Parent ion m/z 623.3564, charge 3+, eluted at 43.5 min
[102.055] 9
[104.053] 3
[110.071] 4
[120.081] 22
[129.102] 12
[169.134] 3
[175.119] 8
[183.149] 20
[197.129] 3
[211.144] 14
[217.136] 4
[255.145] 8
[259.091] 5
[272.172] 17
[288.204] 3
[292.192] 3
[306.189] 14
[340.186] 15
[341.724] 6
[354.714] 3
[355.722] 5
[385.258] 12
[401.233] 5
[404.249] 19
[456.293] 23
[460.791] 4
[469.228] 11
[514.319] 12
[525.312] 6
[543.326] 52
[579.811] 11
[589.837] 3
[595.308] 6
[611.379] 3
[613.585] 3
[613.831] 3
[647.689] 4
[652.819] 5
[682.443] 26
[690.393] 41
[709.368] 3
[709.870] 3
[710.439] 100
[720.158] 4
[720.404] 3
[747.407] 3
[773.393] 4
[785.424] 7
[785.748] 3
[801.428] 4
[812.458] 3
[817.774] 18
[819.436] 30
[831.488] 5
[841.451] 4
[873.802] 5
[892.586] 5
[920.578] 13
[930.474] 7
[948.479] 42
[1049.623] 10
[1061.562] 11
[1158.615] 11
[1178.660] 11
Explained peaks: {"y1 +R": 175.119, "y2 +P": 272.172, "y3 +L": 385.258, "y4 +A": 456.293, "y5 +S": 543.326, "y6 +F": 690.393, "y7 +E": 819.436, "y8 +E": 948.479, "y9 +L": 1061.562, "y10 +P": 1158.615, "y10^2": 579.811, "y14^2": 812.458, "b3 +MIR": 401.233, "b4 +I": 514.319, "b5^2 +P": 306.189, "b6 +V": 710.439, "b6^2": 355.722, "b7^2 +P": 404.249, "b8 +L": 920.578, "b8^2": 460.791, "b9 +E": 1049.623, "b9^2": 525.312, "b10 +E": 1178.660, "b10^2": 589.837, "y2-NH3": 255.145, "y7-H2O": 801.428, "y8-H2O": 930.474, "a2": 217.136, "a6": 682.443, "a8": 892.586, "internal-PV-CO": 169.134, "internal-IP-CO": 183.149, "internal-PV": 197.129, "internal-IP": 211.144, "internal-EE": 259.091, "internal-PLE": 340.186, "internal-PLEE": 469.228, "imm E": 102.055, "imm M": 104.053, "imm F": 120.081}
Sequence: MIRIPVPLEEFSALPR
Assignment confidence: 99%
Alternative assignments: -
Calculated monoisotopic mass: 1867.0390 Da
Precursor error: +4.5 ppm
Cleavages seen: 14 of 15
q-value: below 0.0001
Protein's organism: Akkermansia muciniphila
Observed mass: 1867.047 Da

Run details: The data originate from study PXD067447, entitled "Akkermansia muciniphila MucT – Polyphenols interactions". This one is from Akkermansia muciniphila ATCC BAA-835. Experimental condition: strain: MucT (ATCC BAA-835); material: cells; medium: basal medium; treatment: vehicle control; time: 12 h. Proteolytic enzyme: trypsin. Instrument: Orbitrap Exploris 480; fragmentation: HCD.